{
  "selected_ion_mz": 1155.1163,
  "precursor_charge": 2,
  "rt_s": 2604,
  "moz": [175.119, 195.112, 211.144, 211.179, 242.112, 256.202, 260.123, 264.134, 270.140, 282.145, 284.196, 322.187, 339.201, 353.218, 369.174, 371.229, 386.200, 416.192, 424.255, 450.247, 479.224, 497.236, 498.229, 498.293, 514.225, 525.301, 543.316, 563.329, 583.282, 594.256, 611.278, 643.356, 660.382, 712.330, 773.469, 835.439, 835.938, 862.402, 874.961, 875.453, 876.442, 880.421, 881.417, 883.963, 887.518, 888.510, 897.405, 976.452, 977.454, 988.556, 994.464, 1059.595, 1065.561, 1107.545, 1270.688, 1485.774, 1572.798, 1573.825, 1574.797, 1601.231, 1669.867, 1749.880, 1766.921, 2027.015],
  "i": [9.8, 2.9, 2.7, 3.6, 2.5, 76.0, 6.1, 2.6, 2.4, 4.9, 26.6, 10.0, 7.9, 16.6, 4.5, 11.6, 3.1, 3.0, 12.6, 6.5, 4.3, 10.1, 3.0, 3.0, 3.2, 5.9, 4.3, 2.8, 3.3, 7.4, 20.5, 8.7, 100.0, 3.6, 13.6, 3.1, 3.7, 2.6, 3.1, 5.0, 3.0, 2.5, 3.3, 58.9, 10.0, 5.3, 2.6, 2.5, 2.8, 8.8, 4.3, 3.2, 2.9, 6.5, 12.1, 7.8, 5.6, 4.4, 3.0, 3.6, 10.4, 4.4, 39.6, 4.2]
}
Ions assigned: 175.119 = y1; 322.187 = y2; 450.247 = y3; 563.329 = y4; 660.382 = y5; 773.469 = y6; 887.518 = y7; 988.556 = y8; 1059.595 = y9; 1270.688 = y11; 1485.774 = y13; 1572.798 = y14; 1669.867 = y15; 835.439 = y15^2; 1766.921 = y16; 883.963 = y16^2; 284.196 = b2; 371.229 = b3; 543.316 = b5; 643.356 = y5-NH3; 1749.880 = y16-NH3; 874.961 = y16-H2O^2; 875.453 = y16-NH3^2; 353.218 = b3-H2O; 424.255 = b4-H2O; 525.301 = b5-H2O; 256.202 = a2; 195.112 = int PP; 211.144 = int IP; 242.112 = int SAT-H2O; 260.123 = int SAT; 264.134 = int PPS-H2O; 282.145 = int PPS; 339.201 = int PLQ; 369.174 = int PPSS; 497.236 = int PPSSQ; 514.225 = int PSSQN; 611.278 = int PPSSQN; 835.938 = y15^2 13C
Peptide call: (+57.02)-LLSATPPSSQNPATNIPLQFR [0.70]

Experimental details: Runs compare knockout and wild-type samples across two acquisition batches. The later batch pairs liver and lung samples from individual knockout and wild-type animals; the earlier batch splits samples into H and L groups. Cleavage enzyme: trypsin. Peptides were fragmented with HCD.